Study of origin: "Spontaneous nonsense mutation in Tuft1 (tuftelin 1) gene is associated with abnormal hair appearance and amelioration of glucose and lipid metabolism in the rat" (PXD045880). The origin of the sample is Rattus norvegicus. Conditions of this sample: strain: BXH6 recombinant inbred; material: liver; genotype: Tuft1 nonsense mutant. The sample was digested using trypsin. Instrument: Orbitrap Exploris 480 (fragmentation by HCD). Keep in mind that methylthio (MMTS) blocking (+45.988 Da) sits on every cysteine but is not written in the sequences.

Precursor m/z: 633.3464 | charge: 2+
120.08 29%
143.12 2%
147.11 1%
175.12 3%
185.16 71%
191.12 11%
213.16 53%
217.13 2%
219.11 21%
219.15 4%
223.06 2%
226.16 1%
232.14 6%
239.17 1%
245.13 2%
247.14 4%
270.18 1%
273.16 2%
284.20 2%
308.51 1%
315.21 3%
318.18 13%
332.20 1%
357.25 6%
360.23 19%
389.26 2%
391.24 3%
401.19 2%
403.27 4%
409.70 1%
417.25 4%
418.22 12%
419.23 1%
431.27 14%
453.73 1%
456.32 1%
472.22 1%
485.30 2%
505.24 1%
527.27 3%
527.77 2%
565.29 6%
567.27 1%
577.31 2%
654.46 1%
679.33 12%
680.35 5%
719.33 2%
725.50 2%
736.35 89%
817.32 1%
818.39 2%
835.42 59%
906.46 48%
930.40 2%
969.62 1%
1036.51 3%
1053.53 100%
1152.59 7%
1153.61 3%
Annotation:
ion	m/z
y1	175.12
y2	232.14
y3	418.22
y4	565.29
y5	679.33
y6	736.35
y7	835.42
y8	906.46
y8++	453.73
y9	1053.53
y9++	527.27
y10	1152.59
b2	213.16
b3	360.23
b4	431.27
y3-NH3	401.19
y6-NH3	719.33
y7-NH3	818.39
y7-NH3++	409.70
y9-NH3	1036.51
a2	185.16
a4	403.27
FA-CO internal	191.12
FA internal	219.11
VF-CO internal	219.15
VF internal	247.14
VFA internal	318.18
VFAV internal	417.25
imm. F	120.08
Top hit: IVFAVGNFWGR (prob. 0.99)
Molecular formula: C62H88N16O13
Calculated monoisotopic mass: 1264.6717 Da
Mass error: +5.2 ppm
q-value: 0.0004
From protein: Ornithine aminotransferase, mitochondrial (Oat, P04182)
Species: Rattus norvegicus
Precursor neutral mass: 1264.678 Da